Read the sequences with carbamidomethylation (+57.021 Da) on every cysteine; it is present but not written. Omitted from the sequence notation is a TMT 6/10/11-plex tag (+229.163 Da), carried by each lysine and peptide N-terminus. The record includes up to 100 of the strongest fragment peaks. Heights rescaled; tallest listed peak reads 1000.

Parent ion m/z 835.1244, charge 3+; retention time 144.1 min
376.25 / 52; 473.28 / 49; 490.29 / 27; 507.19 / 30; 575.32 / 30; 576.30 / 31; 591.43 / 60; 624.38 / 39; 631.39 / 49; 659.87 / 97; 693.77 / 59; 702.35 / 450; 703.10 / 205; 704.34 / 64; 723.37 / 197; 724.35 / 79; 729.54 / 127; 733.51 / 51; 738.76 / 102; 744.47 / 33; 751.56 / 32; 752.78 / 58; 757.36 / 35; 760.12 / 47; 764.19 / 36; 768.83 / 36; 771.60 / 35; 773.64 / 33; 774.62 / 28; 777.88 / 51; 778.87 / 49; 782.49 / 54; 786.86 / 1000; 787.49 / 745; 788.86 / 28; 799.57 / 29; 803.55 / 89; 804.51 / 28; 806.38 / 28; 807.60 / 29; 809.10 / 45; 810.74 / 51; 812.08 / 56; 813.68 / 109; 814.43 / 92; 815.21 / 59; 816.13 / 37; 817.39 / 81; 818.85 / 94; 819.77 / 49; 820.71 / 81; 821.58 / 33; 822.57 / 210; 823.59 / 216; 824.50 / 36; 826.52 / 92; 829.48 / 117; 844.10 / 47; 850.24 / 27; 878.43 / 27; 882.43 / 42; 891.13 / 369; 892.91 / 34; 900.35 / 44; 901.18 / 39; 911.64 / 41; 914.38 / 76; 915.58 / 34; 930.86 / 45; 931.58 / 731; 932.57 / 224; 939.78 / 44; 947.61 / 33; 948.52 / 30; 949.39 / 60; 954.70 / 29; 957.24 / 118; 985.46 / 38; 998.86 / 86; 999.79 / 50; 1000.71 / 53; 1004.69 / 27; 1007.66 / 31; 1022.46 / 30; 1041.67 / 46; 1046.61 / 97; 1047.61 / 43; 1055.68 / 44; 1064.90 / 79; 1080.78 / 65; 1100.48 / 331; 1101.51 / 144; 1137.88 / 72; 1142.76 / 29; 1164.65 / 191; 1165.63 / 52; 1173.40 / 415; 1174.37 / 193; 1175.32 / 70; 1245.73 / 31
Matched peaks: y1 +K = 376.25, y5 = 817.39, y6 +N = 931.58, y7 +N(+0.98) = 1046.61, y8++ +K = 702.35, y11++ +VYD = 891.13, b4 = 723.37, b5 +V = 822.57, b6 +Y = 985.46, b7 +D = 1100.48, b8++ +K = 729.54, b9++ +N(+0.98) = 786.86, b12++ +NLL = 957.24, y5-H2O = 799.57, precursor-H2O+++ = 829.48, b4 M+1 = 724.35, y6 M+1 = 932.57, y7 M+1 = 1047.61, b7 M+1 = 1101.51
Assignment: NYTDVYDKN(+0.98)NLLTNK (leaning) or NYTDVYDKNN(+0.98)LLTNK (doubtful)
Taxon: Rattus norvegicus

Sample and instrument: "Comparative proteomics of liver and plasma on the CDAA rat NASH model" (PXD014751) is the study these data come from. Material from Rattus norvegicus was analysed. Experimental condition: strain: Han Wistar (RjHan:WI); time: 12 weeks on diet; diet: CDAA and CSAA animals mixed in one TMT plex. Protease: trypsin. Instrument = Orbitrap Fusion Lumos; fragmentation = CID. Fragments were measured at unit resolution, so match them within 0.5 m/z.